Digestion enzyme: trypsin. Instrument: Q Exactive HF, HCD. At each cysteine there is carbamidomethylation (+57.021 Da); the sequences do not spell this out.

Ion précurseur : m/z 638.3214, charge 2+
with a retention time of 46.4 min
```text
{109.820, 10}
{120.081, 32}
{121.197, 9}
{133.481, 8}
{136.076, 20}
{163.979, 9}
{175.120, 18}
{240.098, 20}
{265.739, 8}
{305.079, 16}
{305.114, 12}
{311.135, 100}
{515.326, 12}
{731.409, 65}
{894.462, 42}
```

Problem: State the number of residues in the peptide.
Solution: The peptide has 12 residues.

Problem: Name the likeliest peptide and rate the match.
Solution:
* [Gln->pyro-Glu]-QQAAYSELAGVR [99%]

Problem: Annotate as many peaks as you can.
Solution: 136.076 is imm(Y); 175.120 is y1+; 240.098 is b2+; 311.135 is b3+; 515.326 is y5+; 731.409 is y7+; 894.462 is y8+